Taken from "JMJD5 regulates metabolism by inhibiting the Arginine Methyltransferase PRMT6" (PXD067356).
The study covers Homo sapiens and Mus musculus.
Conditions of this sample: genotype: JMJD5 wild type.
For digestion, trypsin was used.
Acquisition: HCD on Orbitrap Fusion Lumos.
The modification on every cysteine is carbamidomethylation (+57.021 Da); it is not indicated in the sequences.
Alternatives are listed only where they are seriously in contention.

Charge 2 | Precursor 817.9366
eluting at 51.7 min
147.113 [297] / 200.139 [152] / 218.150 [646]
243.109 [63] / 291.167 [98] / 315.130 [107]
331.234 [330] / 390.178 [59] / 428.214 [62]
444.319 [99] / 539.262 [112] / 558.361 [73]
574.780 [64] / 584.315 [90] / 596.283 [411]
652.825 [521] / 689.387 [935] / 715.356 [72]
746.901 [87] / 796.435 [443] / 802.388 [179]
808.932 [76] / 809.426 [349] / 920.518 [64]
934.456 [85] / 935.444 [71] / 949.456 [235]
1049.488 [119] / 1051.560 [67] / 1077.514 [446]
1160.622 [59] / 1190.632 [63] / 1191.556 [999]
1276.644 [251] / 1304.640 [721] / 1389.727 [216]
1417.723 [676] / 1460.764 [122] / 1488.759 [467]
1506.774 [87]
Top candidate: (carb)-VDGIRMSFQNLLAK, probability 90%
Calculated monoisotopic mass: 1633.8610 Da | Precursor mass error: -1.4 ppm | Matched intensity: 90% | Cleavages seen: 13 of 13 | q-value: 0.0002 | From protein: AP-3 complex subunit delta-1 (AP3D1, O14617) | Position in protein: 1074-1087
Marked peaks:
  1191.556 b10+
  689.387 y12++
  1304.640 b11+
  1417.723 b12+
  218.150 y2+
  652.825 b11++
  1488.759 b13+
  1077.514 b9+
  596.283 b10++
  809.426 precursor-NH3++
  331.234 y3+
  147.113 y1+
  1276.644 a11+
  949.456 b8+
  1389.727 a12+
  802.388 b7+
  200.139 y2-H2O+
  1460.764 a13+
  539.262 b9++
  315.130 b3+
  444.319 y4+
  584.315 b5+
  746.901 y13++
  808.932 precursor-H2O++
  558.361 y5+
  715.356 b6+
  1051.560 y9+
  920.518 y8+
  243.109 int. QN
  1190.632 y10-NH3+
  428.214 b4+
  390.178 int. FQN